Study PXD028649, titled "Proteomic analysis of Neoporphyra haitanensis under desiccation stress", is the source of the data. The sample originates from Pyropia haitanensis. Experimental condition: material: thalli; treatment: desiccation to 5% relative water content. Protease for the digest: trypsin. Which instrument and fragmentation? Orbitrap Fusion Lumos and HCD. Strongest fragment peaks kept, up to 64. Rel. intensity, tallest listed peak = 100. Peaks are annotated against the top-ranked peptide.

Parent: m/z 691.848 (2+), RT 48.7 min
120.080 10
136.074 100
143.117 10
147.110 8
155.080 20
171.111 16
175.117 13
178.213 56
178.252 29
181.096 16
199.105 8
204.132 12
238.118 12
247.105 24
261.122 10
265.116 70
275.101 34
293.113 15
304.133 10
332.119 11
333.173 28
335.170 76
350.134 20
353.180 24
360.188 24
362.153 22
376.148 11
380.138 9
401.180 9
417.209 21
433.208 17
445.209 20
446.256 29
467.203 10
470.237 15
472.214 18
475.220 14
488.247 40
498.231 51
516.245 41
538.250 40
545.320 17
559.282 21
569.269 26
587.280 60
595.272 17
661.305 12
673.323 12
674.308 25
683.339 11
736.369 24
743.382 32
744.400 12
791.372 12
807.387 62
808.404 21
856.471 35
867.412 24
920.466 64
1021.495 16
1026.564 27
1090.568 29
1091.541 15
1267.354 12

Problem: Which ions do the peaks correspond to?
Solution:
- imm. Y, 136.07
- a2, 265.12
- y8, 920.47
- y7, 807.39
- y8-64, 856.47
- b2-18, 275.10
- y7-64, 743.38
- y10, 1090.57
- y4, 446.26
- y3, 333.17
- internal-M[Oxidation]VI, 360.19
- b4-18, 445.21
- b3, 350.13
- y5, 545.32
- b2, 293.11
- internal-IDM[Oxidation]V, 475.22
- b6-18, 673.32
- y2, 204.13
- b3-18, 332.12
- internal-IDM[Oxidation], 376.15
- p-17^2, 683.34
- y1, 147.11

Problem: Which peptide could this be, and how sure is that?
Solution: EYGLIDM[Oxidation]VIEGK
Probability correct: 99%
Not ruled out: none

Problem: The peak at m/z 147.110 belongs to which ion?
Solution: The signal at m/z 147.110 is annotated y1: the last residue (K), charge 1+.